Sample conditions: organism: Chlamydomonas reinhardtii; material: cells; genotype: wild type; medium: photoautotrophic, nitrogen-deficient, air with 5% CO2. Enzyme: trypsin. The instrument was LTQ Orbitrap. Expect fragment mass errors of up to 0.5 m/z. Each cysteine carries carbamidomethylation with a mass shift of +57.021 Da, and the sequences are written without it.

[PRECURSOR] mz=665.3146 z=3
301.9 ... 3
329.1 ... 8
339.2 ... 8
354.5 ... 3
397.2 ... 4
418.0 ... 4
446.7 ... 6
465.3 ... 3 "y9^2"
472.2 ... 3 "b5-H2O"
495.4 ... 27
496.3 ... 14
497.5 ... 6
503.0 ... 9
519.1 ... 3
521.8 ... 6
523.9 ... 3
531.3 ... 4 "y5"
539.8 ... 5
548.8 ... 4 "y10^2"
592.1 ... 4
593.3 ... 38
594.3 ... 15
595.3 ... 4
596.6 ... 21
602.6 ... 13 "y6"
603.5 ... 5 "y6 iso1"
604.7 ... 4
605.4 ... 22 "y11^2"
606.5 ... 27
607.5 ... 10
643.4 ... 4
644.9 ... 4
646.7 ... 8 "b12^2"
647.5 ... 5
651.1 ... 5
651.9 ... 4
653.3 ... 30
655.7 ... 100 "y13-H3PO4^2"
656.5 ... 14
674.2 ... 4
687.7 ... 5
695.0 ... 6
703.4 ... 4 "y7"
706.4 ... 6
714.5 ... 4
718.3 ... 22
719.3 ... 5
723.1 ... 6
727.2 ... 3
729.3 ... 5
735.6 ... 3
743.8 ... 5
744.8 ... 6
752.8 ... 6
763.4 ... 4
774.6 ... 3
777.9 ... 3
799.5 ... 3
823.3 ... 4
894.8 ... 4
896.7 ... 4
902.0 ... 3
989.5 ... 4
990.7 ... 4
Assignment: STPGM[Oxidation]PTPIS[Phospho]PETATVGVR
Conf.: probable, 95%
Chemical formula: C81H137N22O32PS | Calculated monoisotopic mass: 1992.9228 Da | Share of listed intensity explained: 28% | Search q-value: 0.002